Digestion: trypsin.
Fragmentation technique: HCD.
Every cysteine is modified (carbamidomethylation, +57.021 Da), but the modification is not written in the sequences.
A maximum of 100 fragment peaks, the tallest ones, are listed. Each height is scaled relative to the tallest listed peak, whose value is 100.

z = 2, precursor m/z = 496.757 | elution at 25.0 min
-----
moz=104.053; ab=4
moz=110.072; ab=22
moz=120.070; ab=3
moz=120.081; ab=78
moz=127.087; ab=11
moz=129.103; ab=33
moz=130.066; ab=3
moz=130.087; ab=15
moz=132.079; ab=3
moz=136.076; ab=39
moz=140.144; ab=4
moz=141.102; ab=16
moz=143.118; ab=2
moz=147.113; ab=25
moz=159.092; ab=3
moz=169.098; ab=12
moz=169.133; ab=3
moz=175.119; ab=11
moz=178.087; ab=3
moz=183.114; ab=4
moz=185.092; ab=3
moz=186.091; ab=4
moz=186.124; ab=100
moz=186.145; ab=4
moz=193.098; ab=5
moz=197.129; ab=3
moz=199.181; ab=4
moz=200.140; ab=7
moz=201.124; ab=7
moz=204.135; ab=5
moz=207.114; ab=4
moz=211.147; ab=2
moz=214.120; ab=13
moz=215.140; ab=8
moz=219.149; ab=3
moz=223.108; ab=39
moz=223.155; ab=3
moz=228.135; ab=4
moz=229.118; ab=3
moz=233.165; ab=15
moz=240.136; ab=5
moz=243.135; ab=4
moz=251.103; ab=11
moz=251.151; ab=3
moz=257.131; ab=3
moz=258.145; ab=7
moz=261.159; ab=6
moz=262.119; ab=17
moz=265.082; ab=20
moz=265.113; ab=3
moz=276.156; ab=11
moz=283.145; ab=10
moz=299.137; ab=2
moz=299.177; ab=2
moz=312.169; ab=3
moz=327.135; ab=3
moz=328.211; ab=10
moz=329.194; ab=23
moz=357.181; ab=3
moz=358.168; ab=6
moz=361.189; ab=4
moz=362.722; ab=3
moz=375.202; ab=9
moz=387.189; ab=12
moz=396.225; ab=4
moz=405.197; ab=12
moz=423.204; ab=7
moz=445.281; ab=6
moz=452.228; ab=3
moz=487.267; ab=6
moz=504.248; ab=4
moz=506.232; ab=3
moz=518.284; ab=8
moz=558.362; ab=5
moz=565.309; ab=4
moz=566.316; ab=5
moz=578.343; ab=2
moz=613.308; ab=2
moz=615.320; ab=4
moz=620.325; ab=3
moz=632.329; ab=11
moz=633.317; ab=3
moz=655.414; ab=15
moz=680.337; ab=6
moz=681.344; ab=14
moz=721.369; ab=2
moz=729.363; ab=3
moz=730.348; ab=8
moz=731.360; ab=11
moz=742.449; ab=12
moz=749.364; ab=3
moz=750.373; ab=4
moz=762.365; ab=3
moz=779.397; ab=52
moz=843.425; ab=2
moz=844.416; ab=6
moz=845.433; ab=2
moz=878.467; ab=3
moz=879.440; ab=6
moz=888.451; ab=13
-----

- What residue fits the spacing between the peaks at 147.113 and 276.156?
  The observed gap, 129.043, agrees with the residue mass of glutamate (E), 129.043.

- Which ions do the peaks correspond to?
  147.113 is y1+ +K | 276.156 is y2+ +E | 405.197 is y3+ +E | 518.284 is y4+ +I | 632.329 is y5+ +N | 779.397 is y6+ +F | 878.467 is y7+ +V | 214.120 is b2+ +NV | 361.189 is b3+ +F | 129.103 is y1-H2O+ | 130.087 is y1-NH3+ | 258.145 is y2-H2O+ | 387.189 is y3-H2O+ | 762.365 is y6-NH3+ | 186.124 is a2+ | 357.181 is int. NIE | 375.202 is int. FNI | 504.248 is int. FNIE | 120.081 is F immonium

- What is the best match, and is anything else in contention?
  NVFNIEEK (prob. 99%)

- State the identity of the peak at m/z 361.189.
  Ion b3+ is the peak at m/z 361.189: the first 3 residues (NVF), charge 1+.

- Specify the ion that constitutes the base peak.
  m/z 186.124 = a2+; the first 2 residues (NV), charge 1+, minus CO.

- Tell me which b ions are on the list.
  b2 and b3.

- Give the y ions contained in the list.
  y1, y2, y3, y4, y5, y6 and y7.